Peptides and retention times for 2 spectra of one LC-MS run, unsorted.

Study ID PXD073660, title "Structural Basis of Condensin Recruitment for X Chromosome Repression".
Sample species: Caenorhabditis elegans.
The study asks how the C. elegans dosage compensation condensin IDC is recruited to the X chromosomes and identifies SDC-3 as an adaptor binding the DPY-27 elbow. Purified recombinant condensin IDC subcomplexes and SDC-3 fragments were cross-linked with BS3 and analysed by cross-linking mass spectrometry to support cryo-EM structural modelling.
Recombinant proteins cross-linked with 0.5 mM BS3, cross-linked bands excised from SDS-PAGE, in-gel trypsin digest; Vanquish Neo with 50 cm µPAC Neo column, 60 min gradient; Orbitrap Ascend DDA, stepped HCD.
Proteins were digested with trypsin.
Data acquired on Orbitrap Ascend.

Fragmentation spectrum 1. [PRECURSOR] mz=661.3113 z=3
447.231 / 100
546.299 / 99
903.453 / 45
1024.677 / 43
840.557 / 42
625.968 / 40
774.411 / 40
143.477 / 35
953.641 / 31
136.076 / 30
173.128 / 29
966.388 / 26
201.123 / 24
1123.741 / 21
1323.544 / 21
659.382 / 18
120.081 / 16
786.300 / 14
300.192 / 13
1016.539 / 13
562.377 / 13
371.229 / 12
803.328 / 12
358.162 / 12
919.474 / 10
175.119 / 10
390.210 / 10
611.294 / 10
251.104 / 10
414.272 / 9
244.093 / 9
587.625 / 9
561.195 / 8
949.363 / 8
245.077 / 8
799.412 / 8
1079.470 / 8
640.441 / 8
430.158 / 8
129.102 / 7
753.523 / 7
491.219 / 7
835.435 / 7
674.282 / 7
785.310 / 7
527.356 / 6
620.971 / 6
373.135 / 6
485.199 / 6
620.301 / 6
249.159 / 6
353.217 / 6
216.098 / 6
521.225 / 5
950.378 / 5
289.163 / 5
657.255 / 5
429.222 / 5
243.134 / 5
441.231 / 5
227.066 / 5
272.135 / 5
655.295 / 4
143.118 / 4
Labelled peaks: 175.119: y1 +R | 289.163: y2 +N | 390.210: y3 +T | 447.231: y4 +G | 546.299: y5 +V | 659.382: y6 +I | 774.411: y7 +D | 903.453: y8 +E | 1016.539: y9 +I | 244.093: b2 +NE | 373.135: b3 +E | 430.158: b4 +G | 561.195: b5 +M | 674.282: b6 +L | 803.328: b7 +E | 966.388: b8 +Y | 1079.470: b9 +I | 1323.544: b11 +ED | 272.135: y2-NH3 | 429.222: y4-H2O | 227.066: b2-NH3 | 657.255: b6-NH3 | 785.310: b7-H2O | 786.300: b7-NH3 | 949.363: b8-NH3 | 216.098: a2 | 243.134: int. LE | 245.077: int. ED | 358.162: int. IED | 371.229: int. IVGT | 521.225: int. YIED | 136.076: imm(Y)
Peptide call: NEEGMLEYIEDIVGTNR (high, 99%)
tR = 64.7 min

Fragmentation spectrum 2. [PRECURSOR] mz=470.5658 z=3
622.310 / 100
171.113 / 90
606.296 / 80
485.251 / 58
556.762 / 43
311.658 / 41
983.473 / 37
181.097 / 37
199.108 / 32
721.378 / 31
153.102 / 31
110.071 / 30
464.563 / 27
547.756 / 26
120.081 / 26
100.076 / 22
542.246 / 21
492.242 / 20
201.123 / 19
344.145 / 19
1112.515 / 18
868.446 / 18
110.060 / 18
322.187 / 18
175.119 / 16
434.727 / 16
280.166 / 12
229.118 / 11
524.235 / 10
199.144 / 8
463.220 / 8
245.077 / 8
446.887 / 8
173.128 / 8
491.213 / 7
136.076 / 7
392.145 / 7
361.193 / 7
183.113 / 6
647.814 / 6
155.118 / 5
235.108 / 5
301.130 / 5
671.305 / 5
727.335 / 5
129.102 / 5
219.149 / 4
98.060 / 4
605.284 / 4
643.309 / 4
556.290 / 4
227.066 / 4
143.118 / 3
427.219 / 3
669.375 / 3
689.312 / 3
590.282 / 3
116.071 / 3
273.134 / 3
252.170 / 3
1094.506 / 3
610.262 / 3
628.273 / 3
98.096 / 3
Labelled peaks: 175.119: y1 +R | 322.187: y2 +F | 485.251: y3 +Y | 622.310: y4 +H | 311.658: y4^2 | 721.378: y5 +V | 361.193: y5^2 | 868.446: y6 +F | 434.727: y6^2 | 983.473: y7 +D | 492.242: y7^2 | 1112.515: y8 +E | 556.762: y8^2 | 606.296: y9^2 +V | 98.060: b1 +[+26.0157]-A | 199.108: b2 +T | 427.219: b4 +VE | 542.246: b5 +D | 689.312: b6 +F | 463.220: b8^2 +VH | 605.284: y4-NH3 | 1094.506: y8-H2O | 547.756: y8-H2O^2 | 647.814: y10-H2O^2 | 181.097: b2-H2O | 280.166: b3-H2O | 524.235: b5-H2O | 671.305: b6-H2O | 171.113: a2 | 464.563: precursor-H2O^3 | 173.128: int. TV-CO | 183.113: int. TV-H2O | 201.123: int. TV | 227.066: int. ED-H2O | 229.118: int. VE | 245.077: int. ED | 273.134: int. HY-CO | 301.130: int. HY | 344.145: int. VED | 392.145: int. EDF | 491.213: int. VEDF | 110.071: imm(H) | 120.081: imm(F) | 136.076: imm(Y)
Peptide call: [+26.0157]-ATVEDFVHYFR (fairly high, 90%)
tR = 57.1 min